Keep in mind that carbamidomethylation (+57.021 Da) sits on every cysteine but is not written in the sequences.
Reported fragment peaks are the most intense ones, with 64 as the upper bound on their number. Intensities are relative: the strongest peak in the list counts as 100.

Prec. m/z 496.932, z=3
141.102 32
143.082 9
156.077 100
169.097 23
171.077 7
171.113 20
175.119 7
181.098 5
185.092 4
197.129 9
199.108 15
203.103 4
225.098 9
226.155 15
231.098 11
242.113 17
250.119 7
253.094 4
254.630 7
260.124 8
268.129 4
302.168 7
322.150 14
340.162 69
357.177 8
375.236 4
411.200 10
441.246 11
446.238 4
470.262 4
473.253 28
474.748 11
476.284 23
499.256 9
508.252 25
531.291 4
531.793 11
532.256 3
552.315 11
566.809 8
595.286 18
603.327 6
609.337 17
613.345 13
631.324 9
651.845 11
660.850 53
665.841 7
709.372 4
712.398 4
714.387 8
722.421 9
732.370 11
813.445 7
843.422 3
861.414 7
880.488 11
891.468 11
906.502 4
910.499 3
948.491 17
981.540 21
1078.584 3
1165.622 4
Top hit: APTSALGPKASPAPSH
Assignment confidence: 99%
Mods: none
Matched intensity: 70%
Cleavages seen: 11 of 15
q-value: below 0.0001
Residues whose order the peaks leave open: T3-S4, P8-A10, P14-S15
Annotated peaks:
141.102 32 a2
143.082 9 ?
156.077 100 y1
169.097 23 b2
171.077 7 ?
171.113 20 int LG
175.119 7 ?
181.098 5 int PT-H2O
185.092 4 int SP
197.129 9 ?
199.108 15 int PT
203.103 4 ?
225.098 9 y2-H2O
226.155 15 int PK
231.098 11 ?
242.113 17 int TSA-H2O
250.119 7 ?
253.094 4 ?
254.630 7 y5++
260.124 8 int TSA
268.129 4 ?
302.168 7 ?
322.150 14 y3-H2O
340.162 69 y3
357.177 8 b4
375.236 4 ?
411.200 10 y4
441.246 11 ?
446.238 4 y9++
470.262 4 int PTSAL
473.253 28 y15+++
474.748 11 y10++
476.284 23 ?
499.256 9 ?
508.252 25 y5
531.291 4 y11++
531.793 11 ?
532.256 3 ?
552.315 11 int PKASPA
566.809 8 y12++
595.286 18 y6
603.327 6 ?
609.337 17 ?
613.345 13 ?
631.324 9 ?
651.845 11 y14-H2O++
660.850 53 y14++
665.841 7 ?
709.372 4 y15++
712.398 4 ?
714.387 8 ?
722.421 9 ?
732.370 11 ?
813.445 7 ?
843.422 3 ?
861.414 7 ?
880.488 11 ?
891.468 11 y9
906.502 4 ?
910.499 3 ?
948.491 17 y10
981.540 21 b11
1078.584 3 b12
1165.622 4 ?

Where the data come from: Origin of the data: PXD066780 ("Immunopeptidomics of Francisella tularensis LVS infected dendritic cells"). Data were acquired on peptides that had not been treated with a protease. Data acquired on Q Exactive.